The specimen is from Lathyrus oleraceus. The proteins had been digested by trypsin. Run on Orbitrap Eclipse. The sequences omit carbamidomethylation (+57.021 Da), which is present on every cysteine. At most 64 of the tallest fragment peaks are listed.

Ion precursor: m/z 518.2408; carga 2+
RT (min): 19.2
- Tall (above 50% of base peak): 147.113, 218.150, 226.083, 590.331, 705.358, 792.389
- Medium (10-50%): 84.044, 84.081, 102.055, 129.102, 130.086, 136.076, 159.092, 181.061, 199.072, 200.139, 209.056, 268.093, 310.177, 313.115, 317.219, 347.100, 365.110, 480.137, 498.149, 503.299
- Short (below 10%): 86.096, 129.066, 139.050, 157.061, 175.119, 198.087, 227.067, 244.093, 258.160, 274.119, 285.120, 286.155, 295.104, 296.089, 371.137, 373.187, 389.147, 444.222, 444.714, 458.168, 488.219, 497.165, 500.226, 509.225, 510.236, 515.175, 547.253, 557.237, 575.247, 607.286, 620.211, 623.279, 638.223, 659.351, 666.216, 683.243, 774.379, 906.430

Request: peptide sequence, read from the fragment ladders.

Neutral mass 1034.467 Da (precursor m/z 518.2408, 2+).

For the y series, read from the C-terminus and start from water plus a proton (19.018):
y1 147.113: +128.095 = K
y2 218.150: +71.037 = A
y3 317.219: +99.069 = V
y4 503.299: +186.080 = W
y5 590.331: +87.032 = S
y6 705.358: +115.027 = a mass that would fit D
y7 792.389: +87.031 = S
y8 906.430: +114.041 = N
From the final y ion to the full peptide (MH+): 129.04 = E

These singly charged ions give only part of the sequence: ENS[115.027]SWVAK.

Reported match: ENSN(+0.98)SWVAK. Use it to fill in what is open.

N(+0.98) accounts for the 115.027 gap (calc. 115.027).
The peptide's calculated mass is 1034.467 Da.

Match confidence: confident, 99%
Assignments:
218.150 → y2
792.389 → y7
705.358 → y6
590.331 → y5
147.113 → y1
226.083 → b2-H2O
84.044 → imm(E-H2O)
129.102 → y1-H2O
503.299 → y4
317.219 → y3
130.086 → y1-NH3
84.081 → imm(K-NH3)
159.092 → imm(W)
102.055 → a1
200.139 → y2-H2O
313.115 → b3-H2O
244.093 → b2
774.379 → y7-H2O
258.160 → int. WV-CO
515.175 → b5-H2O
274.119 → int. SW
389.147 → int. N(+0.98)SW
286.155 → int. WV
371.137 → int. N(+0.98)SW-H2O
444.222 → int. SWVA
227.067 → b2-NH3
906.430 → y8
373.187 → int. SWV
488.219 → int. N(+0.98)SWV
444.714 → y8-H2O^2